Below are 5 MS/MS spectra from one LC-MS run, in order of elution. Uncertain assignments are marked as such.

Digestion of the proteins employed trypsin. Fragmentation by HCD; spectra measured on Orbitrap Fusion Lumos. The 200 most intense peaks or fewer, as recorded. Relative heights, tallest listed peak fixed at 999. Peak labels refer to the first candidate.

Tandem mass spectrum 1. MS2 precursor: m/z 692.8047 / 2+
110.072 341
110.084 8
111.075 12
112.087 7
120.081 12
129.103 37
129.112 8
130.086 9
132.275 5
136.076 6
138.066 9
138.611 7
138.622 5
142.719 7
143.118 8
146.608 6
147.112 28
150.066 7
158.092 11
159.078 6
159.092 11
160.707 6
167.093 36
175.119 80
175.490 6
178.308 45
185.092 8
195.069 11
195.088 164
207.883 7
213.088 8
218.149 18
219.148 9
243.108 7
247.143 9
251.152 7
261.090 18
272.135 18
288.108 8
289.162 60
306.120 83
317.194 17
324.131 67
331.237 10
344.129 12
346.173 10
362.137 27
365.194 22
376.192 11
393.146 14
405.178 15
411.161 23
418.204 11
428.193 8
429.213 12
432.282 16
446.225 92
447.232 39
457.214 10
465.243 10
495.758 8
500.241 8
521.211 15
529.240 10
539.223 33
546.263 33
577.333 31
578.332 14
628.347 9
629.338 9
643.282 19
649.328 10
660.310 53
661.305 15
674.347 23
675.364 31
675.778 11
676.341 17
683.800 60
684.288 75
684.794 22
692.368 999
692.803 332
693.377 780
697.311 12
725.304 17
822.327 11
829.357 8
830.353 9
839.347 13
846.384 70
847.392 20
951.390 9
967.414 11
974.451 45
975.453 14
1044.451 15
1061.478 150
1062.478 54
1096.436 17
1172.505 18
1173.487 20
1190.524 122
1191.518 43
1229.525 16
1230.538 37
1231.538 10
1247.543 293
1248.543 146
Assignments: no assignments
Peptide: unidentified

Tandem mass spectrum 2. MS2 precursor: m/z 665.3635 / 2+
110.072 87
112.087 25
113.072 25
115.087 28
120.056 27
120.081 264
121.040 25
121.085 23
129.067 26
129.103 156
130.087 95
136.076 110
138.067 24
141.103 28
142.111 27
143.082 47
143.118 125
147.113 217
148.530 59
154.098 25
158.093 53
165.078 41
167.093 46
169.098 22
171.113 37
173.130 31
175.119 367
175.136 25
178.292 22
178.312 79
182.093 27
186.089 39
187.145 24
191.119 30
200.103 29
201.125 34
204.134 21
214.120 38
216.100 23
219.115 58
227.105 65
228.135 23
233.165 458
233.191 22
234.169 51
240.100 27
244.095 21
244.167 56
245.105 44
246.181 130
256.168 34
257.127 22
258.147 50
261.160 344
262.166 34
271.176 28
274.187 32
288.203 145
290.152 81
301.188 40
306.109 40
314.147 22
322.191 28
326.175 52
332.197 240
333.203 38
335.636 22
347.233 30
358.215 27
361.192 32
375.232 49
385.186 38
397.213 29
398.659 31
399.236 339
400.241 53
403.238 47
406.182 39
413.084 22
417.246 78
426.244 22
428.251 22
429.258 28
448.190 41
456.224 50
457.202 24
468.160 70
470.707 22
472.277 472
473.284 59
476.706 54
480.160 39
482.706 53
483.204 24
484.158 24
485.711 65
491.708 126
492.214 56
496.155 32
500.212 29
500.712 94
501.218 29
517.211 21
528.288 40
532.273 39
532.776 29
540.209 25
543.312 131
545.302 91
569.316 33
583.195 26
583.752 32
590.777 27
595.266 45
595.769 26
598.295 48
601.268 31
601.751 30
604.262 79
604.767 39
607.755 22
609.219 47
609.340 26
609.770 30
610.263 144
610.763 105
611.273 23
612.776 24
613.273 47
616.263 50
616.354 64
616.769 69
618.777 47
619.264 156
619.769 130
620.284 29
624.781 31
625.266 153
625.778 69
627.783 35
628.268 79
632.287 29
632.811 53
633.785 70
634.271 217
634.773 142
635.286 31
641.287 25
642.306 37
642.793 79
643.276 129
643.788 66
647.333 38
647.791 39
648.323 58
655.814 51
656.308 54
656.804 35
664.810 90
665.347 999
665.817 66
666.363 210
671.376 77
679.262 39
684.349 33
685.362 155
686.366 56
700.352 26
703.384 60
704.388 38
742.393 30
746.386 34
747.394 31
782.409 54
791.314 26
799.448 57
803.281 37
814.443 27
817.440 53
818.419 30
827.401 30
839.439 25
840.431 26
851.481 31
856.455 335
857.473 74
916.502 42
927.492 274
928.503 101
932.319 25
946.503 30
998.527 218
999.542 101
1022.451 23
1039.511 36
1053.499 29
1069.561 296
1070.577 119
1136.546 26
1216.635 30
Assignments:
ion	m/z
y1	147.113
y2	246.181
y6	671.376
y8	856.455
y9	927.492
y10	998.527
y11	1069.561
y12	1216.635
b2	261.160
b3	332.197
b4	403.238
y1-H2O	129.103
y1-NH3	130.087
y7-NH3	782.409
b8-H2O	827.401
a2	233.165
internal AAG	200.103
internal AAA	214.120
internal AGQ	257.127
internal FAA	290.152
F immonium	120.081
F immonium 13C	121.085
a2 13C	234.169
b2 13C	262.166
b3 13C	333.203
y9 13C	928.503
Peptide: LFAAAGQE(+57.02)APAVK
Estimated confidence: 70%

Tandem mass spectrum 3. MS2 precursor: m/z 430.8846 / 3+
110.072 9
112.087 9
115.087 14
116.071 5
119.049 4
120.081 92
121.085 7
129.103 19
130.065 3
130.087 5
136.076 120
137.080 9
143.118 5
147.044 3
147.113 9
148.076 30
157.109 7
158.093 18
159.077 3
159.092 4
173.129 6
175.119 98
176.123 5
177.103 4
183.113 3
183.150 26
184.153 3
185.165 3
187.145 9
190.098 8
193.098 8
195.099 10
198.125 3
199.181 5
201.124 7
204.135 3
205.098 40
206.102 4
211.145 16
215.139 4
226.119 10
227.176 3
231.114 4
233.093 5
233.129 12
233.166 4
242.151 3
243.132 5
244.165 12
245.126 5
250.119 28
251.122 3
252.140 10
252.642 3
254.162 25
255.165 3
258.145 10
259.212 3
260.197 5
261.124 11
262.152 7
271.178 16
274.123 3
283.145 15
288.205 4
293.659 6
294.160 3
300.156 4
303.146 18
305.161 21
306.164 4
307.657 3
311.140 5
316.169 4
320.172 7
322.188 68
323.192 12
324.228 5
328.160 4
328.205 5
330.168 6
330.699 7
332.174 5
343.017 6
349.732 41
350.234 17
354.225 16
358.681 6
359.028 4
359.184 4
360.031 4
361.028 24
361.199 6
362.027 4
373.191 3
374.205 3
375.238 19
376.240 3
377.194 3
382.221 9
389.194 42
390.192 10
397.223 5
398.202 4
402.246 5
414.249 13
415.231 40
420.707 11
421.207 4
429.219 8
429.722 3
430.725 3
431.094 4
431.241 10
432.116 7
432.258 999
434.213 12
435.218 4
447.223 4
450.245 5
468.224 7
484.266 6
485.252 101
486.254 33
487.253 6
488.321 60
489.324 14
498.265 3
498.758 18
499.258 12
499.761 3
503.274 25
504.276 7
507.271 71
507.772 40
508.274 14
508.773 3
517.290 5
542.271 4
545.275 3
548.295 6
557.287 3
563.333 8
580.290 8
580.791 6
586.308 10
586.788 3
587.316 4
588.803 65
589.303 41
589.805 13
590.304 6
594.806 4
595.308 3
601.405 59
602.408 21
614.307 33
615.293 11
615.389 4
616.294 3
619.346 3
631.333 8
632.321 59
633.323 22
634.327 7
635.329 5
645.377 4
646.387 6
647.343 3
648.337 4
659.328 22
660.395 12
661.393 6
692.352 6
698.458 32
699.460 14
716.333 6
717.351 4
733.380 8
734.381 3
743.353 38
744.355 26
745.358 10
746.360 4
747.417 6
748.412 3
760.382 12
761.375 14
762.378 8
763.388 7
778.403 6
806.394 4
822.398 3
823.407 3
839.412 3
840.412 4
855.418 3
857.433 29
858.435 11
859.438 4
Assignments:
ion	m/z
y1	175.119
y2	322.188
y3	485.252
y3 2+	243.132
y4	632.321
y5	760.382
y6	857.433
y6 2+	429.219
y7 2+	507.271
y8 2+	588.803
b3	434.213
b5	659.328
b5 2+	330.168
b6	806.394
y1-H2O	157.109
y1-NH3	158.093
y2-NH3	305.161
y3-NH3	468.224
y4-H2O	614.307
y4-NH3	615.293
y5-NH3	743.353
y6-NH3	840.412
y6-NH3 2+	420.707
y7-NH3 2+	498.758
y8-NH3 2+	580.290
a2	250.119
a5	631.333
a6	778.403
internal PQ-CO	198.125
internal PQ	226.119
internal RP	254.162
internal FY-CO	283.145
internal FY	311.140
internal YR	320.172
internal RPQ	382.221
R-NH3 immonium	112.087
F immonium	120.081
Y immonium	136.076
F immonium 13C	121.085
Y immonium 13C	137.080
y1 13C	176.123
a2 13C	251.122
internal RP 13C	255.165
y2-NH3 13C	306.164
y2 13C	323.192
y6-NH3 2+ 13C	421.207
y6 2+ 13C	429.722
b3 13C	435.218
y3 13C	486.254
y3 13C2	487.253
y7-NH3 2+ 13C	499.258
y7-NH3 2+ 13C2	499.761
y7 2+ 13C	507.772
y7 2+ 13C2	508.274
y7 2+ 13C3	508.773
y8-NH3 2+ 13C	580.791
y8 2+ 13C	589.303
y8 2+ 13C2	589.805
y8 2+ 13C3	590.304
y4-NH3 13C	616.294
y4 13C	633.323
y4 13C2	634.327
y4 13C3	635.329
y5-NH3 13C	744.355
y5-NH3 13C2	745.358
y5-NH3 13C3	746.360
y6 13C	858.435
y6 13C2	859.438
Peptide: (+57.02)-GYRPQFYFR
Estimated confidence: 90%
Bonds covered: 8 of 8

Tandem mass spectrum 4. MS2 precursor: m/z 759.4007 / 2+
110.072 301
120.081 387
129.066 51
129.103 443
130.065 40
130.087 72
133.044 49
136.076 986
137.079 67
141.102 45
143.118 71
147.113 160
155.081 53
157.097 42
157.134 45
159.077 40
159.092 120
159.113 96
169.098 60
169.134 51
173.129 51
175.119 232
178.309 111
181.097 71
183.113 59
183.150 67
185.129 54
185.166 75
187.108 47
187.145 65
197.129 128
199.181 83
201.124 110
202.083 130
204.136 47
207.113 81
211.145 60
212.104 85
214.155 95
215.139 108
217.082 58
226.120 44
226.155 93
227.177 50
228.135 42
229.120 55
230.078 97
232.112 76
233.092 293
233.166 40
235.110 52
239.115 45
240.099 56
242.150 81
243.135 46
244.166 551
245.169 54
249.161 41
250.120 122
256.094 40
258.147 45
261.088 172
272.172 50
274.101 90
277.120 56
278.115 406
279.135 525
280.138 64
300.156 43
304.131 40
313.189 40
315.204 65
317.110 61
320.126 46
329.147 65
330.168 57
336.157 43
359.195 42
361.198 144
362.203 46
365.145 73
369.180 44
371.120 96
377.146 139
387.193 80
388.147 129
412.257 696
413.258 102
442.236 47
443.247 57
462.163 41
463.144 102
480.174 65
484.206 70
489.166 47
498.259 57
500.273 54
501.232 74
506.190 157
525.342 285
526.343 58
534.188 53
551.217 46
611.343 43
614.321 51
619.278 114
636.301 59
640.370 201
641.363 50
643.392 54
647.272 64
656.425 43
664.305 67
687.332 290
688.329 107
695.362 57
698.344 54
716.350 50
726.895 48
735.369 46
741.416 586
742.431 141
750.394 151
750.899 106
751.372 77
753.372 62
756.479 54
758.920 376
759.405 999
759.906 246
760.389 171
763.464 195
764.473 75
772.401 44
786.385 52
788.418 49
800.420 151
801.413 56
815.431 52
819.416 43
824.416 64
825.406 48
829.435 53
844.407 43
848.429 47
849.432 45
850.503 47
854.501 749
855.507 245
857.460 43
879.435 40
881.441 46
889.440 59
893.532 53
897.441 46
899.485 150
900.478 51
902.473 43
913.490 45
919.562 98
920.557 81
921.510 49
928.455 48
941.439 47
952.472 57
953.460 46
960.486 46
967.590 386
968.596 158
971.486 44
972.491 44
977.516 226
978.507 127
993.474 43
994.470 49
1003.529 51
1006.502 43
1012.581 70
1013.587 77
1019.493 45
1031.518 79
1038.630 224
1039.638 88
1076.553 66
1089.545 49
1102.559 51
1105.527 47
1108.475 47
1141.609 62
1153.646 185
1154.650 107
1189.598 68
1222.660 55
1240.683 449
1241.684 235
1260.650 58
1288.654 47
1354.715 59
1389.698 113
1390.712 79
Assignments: no assignments
Peptide: unknown

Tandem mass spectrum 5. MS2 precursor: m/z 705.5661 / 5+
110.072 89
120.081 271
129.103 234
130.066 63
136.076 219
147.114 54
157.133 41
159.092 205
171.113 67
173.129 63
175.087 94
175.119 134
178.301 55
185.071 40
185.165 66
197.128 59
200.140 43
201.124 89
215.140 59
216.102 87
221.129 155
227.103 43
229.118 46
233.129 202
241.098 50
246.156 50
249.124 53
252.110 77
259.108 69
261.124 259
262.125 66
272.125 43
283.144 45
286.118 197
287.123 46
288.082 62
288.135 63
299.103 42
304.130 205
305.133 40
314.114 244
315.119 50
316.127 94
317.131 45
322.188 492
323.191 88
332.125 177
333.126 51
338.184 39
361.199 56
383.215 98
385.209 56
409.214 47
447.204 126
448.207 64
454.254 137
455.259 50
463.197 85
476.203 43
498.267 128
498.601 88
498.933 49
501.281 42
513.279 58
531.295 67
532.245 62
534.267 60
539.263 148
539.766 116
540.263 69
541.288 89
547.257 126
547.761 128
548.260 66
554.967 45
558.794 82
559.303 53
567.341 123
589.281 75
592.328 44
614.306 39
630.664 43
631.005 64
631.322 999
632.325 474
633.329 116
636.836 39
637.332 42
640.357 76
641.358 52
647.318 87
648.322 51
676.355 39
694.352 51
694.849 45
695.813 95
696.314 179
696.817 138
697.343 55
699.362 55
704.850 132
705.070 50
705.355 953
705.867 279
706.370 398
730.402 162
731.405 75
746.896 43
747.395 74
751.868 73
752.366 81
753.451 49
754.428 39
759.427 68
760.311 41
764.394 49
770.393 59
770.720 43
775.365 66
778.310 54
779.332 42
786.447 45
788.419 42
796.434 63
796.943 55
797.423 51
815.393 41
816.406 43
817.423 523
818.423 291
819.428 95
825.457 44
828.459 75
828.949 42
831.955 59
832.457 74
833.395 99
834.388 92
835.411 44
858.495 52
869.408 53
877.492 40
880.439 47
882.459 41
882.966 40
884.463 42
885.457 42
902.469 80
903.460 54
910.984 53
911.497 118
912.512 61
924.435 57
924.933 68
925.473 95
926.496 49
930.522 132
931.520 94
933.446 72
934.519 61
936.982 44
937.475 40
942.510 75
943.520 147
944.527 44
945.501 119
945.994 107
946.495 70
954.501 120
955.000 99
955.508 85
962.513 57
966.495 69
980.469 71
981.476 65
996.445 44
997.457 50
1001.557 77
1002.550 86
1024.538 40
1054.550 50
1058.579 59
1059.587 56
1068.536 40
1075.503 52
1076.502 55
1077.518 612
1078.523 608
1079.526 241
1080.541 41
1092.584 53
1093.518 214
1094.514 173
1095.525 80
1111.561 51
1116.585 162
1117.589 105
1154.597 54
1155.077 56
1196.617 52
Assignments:
ion	m/z
y1	175.119
y2	246.156
y3	383.215
y4	454.254
y5	567.341
y6	730.402
y7	817.423
y8	930.522
y9	1001.557
y9 2+	501.281
y10	1116.585
y10 2+	558.794
y12 2+	636.836
y13 2+	694.352
y14 2+	751.868
y17 2+	880.439
b2	252.110
b4	476.203
b5	589.281
b6	775.365
b7	903.460
b12 2+	746.896
b12 3+	498.267
b13 2+	796.434
b13 3+	531.295
b14 2+	831.955
b14 3+	554.967
b16 2+	910.984
b17 2+	954.501
b21 2+	1154.597
y8-H2O	912.512
y23-H2O 2+	1196.617
b16-NH3 2+	902.469
b17-H2O 2+	945.501
a4	448.207
internal DGV	272.125
internal DDG	288.082
internal LAH	322.188
internal SHL	338.184
H immonium	110.072
Y immonium	136.076
W immonium	159.092
internal LAH 13C	323.191
y4 13C	455.259
b12 3+ 13C	498.601
b12 3+ 13C2	498.933
y12 2+ 13C	637.332
y13 2+ 13C	694.849
y6 13C	731.405
b12 2+ 13C	747.395
y14 2+ 13C	752.366
b13 2+ 13C	796.943
y7 13C	818.423
y7 13C2	819.428
b14 2+ 13C	832.457
y8 13C	931.520
b17-H2O 2+ 13C	945.994
b17-H2O 2+ 13C2	946.495
b17 2+ 13C	955.000
b17 2+ 13C2	955.508
y10 13C	1117.589
Peptide: NHSHLWKPLLHEVATGSLDDGVDALSYLAHAR at M+1
Estimated confidence: 99%
Bonds covered: 25 of 31